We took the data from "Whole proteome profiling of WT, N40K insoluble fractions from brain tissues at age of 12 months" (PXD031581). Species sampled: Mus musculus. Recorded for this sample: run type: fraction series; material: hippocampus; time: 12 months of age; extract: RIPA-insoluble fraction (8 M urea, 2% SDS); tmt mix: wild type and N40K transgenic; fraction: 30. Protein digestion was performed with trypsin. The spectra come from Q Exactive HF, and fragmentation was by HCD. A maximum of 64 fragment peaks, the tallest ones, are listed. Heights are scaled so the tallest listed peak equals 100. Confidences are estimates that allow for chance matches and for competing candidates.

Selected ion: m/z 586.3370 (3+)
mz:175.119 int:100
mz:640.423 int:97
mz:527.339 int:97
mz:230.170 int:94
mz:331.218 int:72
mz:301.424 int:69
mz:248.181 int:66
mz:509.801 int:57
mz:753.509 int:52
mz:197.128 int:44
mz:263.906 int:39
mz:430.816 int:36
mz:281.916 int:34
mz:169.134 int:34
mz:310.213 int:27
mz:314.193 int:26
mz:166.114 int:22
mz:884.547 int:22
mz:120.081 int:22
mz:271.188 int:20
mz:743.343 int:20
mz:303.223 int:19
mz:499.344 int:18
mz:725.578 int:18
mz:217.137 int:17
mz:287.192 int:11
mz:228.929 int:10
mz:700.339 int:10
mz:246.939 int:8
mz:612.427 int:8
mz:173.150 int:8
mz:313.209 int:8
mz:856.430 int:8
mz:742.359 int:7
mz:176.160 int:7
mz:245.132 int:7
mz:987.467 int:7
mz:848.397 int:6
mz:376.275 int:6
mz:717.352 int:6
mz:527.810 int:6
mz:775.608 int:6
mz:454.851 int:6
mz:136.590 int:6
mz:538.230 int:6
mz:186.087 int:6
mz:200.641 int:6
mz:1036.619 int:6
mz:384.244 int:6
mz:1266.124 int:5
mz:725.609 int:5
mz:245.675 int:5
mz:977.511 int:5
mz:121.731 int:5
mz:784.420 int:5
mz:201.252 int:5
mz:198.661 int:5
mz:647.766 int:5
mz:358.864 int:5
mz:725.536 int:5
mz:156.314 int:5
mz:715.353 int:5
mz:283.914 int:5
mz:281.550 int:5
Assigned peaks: 175.12 [y1] | 166.11 [y2 2+] | 331.22 [b1] | 527.34 [b3] | 640.42 [b4] | 753.51 [b5] | 884.55 [b6] | 313.21 [y2-H2O] | 314.19 [y2-NH3] | 742.36 [y6-H2O] | 743.34 [y6-NH3] | 856.43 [y7-NH3] | 987.47 [y8-NH3] | 303.22 [a1] | 499.34 [a3] | 612.43 [a4] | 169.13 [int(PV-CO)] | 186.09 [int(GQ)] | 197.13 [int(PV)] | 217.14 [int(LM-CO)] | 245.13 [int(LM)] | 310.21 [int(PVL)] | 230.17 [tag ion]
Shortlist:
1. (tmt)-TPVLLMLGQEDRR | confident
Share of listed intensity explained: 59%
Bond coverage: 7 of 12
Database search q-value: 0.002
Protein match: Acylamino-acid-releasing enzyme (Apeh, Q8R146)
Protein's organism: Mus musculus
Neutral mass: 1755.989 Da
Order taken from the database: P2-V3, L7-D11